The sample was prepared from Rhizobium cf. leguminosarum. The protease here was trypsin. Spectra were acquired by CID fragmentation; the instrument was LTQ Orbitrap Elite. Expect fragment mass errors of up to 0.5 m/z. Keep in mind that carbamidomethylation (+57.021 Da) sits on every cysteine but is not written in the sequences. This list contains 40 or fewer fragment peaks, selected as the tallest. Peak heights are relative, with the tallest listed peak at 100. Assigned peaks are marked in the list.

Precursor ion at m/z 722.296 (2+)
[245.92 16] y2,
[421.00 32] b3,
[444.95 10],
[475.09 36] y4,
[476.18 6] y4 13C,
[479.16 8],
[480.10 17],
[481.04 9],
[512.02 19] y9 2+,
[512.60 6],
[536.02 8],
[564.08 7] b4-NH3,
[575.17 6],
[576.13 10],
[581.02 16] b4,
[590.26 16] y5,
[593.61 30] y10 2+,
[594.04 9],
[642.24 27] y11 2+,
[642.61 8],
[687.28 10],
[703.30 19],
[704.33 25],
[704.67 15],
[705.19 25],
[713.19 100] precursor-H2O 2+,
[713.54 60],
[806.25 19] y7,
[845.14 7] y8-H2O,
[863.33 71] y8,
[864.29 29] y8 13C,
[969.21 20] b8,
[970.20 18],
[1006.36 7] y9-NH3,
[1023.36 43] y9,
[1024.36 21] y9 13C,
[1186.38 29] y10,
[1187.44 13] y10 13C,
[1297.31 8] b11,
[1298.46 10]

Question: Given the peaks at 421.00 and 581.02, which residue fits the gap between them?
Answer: A difference of 160.02 is observed; it matches cysteine (C) with carbamidomethylation, residue mass 160.03.

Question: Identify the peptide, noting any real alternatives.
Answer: CPYCGSEDTQVK
Match confidence: very strong
Also possible: nothing close

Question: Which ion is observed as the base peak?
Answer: m/z 713.19 = precursor-H2O 2+; the whole peptide after loss of water.